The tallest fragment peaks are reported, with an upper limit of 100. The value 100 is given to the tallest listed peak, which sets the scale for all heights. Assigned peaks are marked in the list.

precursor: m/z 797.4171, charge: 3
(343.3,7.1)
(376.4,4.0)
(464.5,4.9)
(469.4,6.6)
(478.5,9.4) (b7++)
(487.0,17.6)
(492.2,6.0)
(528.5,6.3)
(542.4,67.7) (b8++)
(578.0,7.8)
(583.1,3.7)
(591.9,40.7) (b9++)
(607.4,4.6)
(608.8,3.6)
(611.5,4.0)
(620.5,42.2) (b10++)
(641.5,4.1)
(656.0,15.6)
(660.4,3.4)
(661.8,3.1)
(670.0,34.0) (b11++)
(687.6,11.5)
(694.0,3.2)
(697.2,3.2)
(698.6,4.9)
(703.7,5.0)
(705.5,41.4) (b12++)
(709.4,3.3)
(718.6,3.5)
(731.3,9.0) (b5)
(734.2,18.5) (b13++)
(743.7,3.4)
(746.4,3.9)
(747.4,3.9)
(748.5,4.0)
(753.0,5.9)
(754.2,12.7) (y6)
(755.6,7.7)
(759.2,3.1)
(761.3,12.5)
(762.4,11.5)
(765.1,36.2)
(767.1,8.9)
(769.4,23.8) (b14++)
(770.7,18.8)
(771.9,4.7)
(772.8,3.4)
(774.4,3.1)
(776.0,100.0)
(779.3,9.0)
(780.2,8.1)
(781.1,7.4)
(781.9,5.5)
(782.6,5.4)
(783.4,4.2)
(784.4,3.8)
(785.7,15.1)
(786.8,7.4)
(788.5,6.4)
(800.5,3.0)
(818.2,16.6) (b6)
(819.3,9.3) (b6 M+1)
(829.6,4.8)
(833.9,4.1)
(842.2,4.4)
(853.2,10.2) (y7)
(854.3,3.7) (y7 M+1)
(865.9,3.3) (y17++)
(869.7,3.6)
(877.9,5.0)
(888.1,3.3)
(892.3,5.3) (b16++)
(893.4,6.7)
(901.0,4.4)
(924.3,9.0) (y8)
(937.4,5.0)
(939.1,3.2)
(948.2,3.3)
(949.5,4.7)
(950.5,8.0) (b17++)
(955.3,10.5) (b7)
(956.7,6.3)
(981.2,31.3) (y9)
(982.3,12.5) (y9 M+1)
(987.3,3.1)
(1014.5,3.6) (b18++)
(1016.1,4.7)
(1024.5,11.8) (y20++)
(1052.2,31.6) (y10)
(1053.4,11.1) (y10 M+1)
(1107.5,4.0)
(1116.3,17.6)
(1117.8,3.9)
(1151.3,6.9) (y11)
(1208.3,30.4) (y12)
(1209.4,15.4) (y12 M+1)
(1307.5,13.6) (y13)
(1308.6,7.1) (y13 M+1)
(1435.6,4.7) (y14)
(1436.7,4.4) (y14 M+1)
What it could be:
1. (+229.16)-LPGYASHQVGVAGAVFDESTR (firm)
Chemical formula: C103[13C]4H165N28[15N]O33; Calculated monoisotopic mass: 2389.2229 Da; Mass error: +2.7 ppm; Backbone bonds with an ion: 16 of 20; Species: Homo sapiens; Order not fixed by the main ion series: P2-Y4, S19-R21

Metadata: The sample material stems from Homo sapiens. The sample: run type: fraction series; material: hiPSC-derived pancreatic endocrine cells and adult pancreatic islets (mixed in TMT pool); extract: basic pH reversed-phase peptide fraction. Protease: trypsin. Setup: Orbitrap Fusion, CID. Fragment masses are of low resolution, good to about 0.5 m/z.